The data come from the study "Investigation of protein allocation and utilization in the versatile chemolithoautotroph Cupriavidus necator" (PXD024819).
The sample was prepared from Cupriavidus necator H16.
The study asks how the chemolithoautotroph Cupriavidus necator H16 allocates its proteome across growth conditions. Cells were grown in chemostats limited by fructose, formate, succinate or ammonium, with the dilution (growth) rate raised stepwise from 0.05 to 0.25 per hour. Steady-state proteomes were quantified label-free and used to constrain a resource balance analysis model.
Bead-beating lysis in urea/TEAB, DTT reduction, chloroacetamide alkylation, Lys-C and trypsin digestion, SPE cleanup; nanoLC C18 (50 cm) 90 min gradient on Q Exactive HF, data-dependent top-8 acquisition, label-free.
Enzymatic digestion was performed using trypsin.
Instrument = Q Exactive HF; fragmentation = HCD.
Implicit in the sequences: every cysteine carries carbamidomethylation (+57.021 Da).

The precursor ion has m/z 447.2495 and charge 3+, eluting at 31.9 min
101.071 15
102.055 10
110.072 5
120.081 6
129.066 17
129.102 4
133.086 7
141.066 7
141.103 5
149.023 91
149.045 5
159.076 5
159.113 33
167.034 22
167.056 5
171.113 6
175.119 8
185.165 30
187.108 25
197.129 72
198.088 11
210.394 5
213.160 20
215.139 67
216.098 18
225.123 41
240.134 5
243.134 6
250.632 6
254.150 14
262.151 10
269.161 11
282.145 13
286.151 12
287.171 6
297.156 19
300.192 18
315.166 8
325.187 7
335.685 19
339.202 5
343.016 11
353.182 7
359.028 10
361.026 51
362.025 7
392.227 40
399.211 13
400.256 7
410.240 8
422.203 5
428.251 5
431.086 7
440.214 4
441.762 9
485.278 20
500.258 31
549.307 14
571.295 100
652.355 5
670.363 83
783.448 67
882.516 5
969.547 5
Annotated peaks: 175.119: y1 | 262.151: y2 | 399.211: y3 | 500.258: y4 | 250.632: y4++ | 571.295: y5 | 286.151: y5++ | 670.363: y6 | 335.685: y6++ | 783.448: y7 | 392.227: y7++ | 882.516: y8 | 441.762: y8++ | 969.547: y9 | 485.278: y9++ | 549.307: y11++ | 243.134: b2 | 225.123: b2-H2O | 282.145: b3-H2O | 353.182: b4-H2O | 440.214: b5-H2O | 102.055: a1 | 215.139: a2 | 101.071: int(GA-CO) | 129.066: int(GA) | 141.066: int(AS-H2O) | 159.076: int(AS) | 159.113: int(SV-CO) | 171.113: int(LG) | 185.165: int(VL-CO) | 187.108: int(SV) | 198.088: int(GAS-H2O) | 213.160: int(VL) | 216.098: int(GAS) | 300.192: int(SVL) | 315.166: int(GASV) | 110.072: imm H
Candidate peptides:
* ELGASVLVATHSR | near certain
Precursor mass error: +0.8 ppm | Explained intensity: 67% | Bonds covered: 10 of 12 | Species: Cupriavidus necator | Neutral mass: 1338.727 Da | Order not shown by the fragments: E1-L2, G3-A4